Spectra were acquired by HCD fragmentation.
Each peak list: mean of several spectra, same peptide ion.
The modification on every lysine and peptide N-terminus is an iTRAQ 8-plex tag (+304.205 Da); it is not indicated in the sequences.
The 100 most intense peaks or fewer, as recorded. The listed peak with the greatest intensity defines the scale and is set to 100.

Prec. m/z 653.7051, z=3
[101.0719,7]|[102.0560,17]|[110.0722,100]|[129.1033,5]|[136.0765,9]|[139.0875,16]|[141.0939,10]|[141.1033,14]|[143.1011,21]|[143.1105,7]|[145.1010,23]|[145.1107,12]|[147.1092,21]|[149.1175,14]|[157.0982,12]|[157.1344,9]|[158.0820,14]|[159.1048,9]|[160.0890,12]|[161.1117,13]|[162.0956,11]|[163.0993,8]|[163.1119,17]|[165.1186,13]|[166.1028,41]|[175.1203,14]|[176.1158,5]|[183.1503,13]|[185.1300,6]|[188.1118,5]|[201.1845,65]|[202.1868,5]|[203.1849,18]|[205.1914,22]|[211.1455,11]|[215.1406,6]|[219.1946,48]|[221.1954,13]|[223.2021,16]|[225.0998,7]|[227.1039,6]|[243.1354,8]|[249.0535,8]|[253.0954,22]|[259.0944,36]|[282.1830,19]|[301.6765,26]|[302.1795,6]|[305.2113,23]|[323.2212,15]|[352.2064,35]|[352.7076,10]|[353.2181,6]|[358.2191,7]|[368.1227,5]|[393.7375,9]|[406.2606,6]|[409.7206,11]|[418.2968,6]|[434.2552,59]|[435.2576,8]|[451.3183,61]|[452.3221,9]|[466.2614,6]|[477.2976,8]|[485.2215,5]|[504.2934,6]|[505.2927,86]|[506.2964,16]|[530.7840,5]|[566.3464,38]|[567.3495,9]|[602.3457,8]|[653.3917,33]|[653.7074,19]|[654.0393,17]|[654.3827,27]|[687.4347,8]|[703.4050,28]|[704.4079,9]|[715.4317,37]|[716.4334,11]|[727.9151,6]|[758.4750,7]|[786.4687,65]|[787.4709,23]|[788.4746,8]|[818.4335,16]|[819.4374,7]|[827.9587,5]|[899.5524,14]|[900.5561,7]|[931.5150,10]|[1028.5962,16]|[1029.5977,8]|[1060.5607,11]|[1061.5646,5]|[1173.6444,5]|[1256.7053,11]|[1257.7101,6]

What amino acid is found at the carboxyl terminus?
K = lysine.

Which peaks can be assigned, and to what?
ion	m/z
imm(H)	110.0722
b2	505.2927
b5	786.4687
y1	451.3183
b1	434.2552
y2	566.3464
b4	715.4317
y3++	352.2064
y3	703.4050
p+++ 2nd isotope	654.3827
b5 isotope	787.4709
tag ion	305.2113
int. DH	253.0954
int. APL	282.1830
p+++	653.7074
p+++ isotope	654.0393
imm(E)	102.0560
b2 isotope	506.2964
b7	1028.5962
y4	818.4335
b6	899.5524
int. PL-CO	183.1503
int. PL	211.1455
b4 isotope	716.4334
y4++	409.7206
y6	1060.5607
b9	1256.7053
y5	931.5150
y3++ isotope	352.7076
y1 isotope	452.3221
int. LA-CO	157.1344
y2 isotope	567.3495
y3 isotope	704.4079
b7 isotope	1029.5977
b1 isotope	435.2576
a2	477.2976
int. IE	243.1354
a4	687.4347
b3	602.3457
b5 2nd isotope	788.4746
a5	758.4750
int. DH-CO	225.0998
y4 isotope	819.4374
b6 isotope	900.5561
int. IE-CO	215.1406
int. LA	185.1300
y5++	466.2614
a1	406.2606
b9 isotope	1257.7101
y10++	727.9151
int. APLA	353.2181
y6 isotope	1061.5646
int. DHD	368.1227
y6++	530.7840
y7	1173.6444

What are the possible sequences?
EAPLAIELDHDK, 0.99

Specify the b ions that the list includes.
b1, b2, b3, b4, b5, b6, b7 and b9.

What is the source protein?
Large ribosomal subunit protein bL25 (rplY, P68919), residues 35 to 46.

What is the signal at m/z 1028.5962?
The ion at m/z 1028.5962 is b7, corresponding to the first 7 residues (EAPLAIE), charge 1+.